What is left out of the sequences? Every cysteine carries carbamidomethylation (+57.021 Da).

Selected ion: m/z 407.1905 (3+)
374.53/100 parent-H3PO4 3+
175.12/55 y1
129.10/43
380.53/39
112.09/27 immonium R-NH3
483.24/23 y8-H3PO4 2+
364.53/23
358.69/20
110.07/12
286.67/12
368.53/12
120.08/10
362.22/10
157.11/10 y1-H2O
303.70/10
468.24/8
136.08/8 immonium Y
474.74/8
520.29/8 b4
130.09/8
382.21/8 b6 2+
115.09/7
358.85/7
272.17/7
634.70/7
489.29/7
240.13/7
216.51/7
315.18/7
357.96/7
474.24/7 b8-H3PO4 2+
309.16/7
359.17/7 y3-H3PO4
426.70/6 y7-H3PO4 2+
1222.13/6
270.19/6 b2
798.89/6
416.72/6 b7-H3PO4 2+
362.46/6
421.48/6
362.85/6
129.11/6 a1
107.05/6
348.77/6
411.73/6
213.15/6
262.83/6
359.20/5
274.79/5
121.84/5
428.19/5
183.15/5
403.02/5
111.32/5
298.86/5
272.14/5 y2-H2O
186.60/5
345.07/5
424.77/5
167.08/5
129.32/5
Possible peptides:
1) RLYSRSS(+79.97)DR - moderate
2) RLYSRS(+79.97)SDR - very low
3) RLYS(+79.97)RSSDR - very low
Positional isomers that this scan does not fully resolve.
Organism: Homo sapiens
Precursor neutral mass: 1218.550 Da

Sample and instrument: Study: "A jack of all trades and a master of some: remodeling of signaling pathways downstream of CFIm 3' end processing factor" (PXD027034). Organism: Homo sapiens. Sample details: material: cultured cells (cell line). The instrument in this experiment was Q Exactive HF.